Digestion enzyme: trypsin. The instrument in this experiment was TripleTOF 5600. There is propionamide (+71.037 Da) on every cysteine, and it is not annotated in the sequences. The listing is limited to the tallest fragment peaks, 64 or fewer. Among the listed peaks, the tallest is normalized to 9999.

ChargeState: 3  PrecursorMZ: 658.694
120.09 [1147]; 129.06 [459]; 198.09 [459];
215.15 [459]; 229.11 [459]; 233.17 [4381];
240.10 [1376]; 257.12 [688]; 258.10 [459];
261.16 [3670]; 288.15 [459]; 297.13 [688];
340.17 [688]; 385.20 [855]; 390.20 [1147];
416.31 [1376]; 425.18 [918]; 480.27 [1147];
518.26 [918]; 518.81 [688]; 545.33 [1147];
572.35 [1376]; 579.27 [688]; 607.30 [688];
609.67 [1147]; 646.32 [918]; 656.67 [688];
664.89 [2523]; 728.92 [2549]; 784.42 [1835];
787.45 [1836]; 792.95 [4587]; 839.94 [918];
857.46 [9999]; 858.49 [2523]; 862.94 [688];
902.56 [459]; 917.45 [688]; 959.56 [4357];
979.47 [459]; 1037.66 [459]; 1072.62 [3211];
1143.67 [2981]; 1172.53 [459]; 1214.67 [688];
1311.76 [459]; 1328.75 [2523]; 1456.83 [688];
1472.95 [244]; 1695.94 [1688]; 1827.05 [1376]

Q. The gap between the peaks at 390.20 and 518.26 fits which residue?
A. The gap comes to 128.06. The residue that fits is glutamine (Q), residue mass 128.06.

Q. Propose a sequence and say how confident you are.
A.
1) FLEQQNAALTAEIEKLR (very strong)

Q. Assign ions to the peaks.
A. 233.17 is a2, 261.16 is b2, 390.20 is b3, 416.31 is y3, 480.27 is y8^2, 518.26 is b4, 545.33 is y4, 572.35 is y10^2, 646.32 is b5, 664.89 is y12^2, 728.92 is y13^2, 784.42 is y14-NH3^2, 792.95 is y14^2, 857.46 is y15^2, 858.49 is y7, 959.56 is y8, 1072.62 is y9, 1143.67 is y10, 1328.75 is y12, 1456.83 is y13

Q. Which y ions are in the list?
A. y3, y4, y7, y8, y9, y10, y12, y13, y14 and y15.

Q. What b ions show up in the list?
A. b2, b3, b4 and b5.

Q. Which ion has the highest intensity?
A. The peak at m/z 857.46 is the ion y15^2, which here means the last 15 residues (EQQNAALTAEIEKLR), charge 2+.